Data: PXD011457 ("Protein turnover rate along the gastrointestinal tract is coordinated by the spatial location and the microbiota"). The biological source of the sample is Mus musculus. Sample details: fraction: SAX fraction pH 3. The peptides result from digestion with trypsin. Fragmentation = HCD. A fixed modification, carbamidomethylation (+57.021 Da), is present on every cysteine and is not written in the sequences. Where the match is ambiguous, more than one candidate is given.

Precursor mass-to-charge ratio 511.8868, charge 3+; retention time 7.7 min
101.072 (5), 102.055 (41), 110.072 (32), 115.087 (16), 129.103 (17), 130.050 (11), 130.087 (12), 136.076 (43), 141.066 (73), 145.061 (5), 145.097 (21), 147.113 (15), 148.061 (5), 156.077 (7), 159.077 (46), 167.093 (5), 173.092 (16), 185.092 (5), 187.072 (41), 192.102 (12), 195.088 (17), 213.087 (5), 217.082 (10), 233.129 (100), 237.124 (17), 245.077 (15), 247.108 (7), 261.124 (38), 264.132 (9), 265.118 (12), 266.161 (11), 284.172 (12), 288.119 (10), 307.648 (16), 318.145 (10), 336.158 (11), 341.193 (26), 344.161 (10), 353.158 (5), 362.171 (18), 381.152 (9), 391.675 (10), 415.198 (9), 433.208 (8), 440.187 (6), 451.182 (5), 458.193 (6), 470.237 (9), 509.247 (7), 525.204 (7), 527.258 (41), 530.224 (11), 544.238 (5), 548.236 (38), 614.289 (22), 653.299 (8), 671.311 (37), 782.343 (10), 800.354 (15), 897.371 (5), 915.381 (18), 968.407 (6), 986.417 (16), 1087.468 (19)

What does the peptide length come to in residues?
Number of residues: 15.

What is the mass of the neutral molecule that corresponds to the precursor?
Taking the proton mass 1.00728 off the m/z and then multiplying by 3 gives 1532.639 Da.

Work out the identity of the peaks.
int. PY-CO 233.129, a2+ 159.077, immonium Y 136.076, b2+ 187.072, y5+ 527.258, immonium E 102.055, b5+ 548.236, int. PY 261.124, y7+ 671.311, immonium H 110.072, y3+ 341.193, y6+ 614.289, int. TA-CO 145.097, y11+ 1087.468, int. PYT 362.171, y9+ 915.381, y1-H2O+ 129.103, int. GH 195.088, int. YT-CO 237.124, y10+ 986.417, y6++ 307.648, int. TA 173.092, y1+ 147.113, y8+ 800.354, int. DE 245.077, y2+ 284.172, int. YT 265.118, y1-NH3+ 130.087, b5-H2O+ 530.224, y7++ 336.158, y2-H2O+ 266.161, int. TAD 288.119, int. DE-CO 217.082, y8-H2O++ 391.675, y8-H2O+ 782.343, int. PYT-H2O 344.161, int. GEGH 381.152, y5++ 264.132, y4+ 470.237, y7-H2O+ 653.299, int. PYTA 433.208, y5-H2O+ 509.247, int. YT-H2O 247.108, y9++ 458.193, y10-H2O+ 968.407, int. DP-CO 185.092, y11++ 544.238, int. GH-CO 167.093, y9-H2O+ 897.371, int. YTAD 451.182, int. DP 213.087, int. GS 145.061

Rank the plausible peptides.
ADPYTADEGSGEGHK - near certain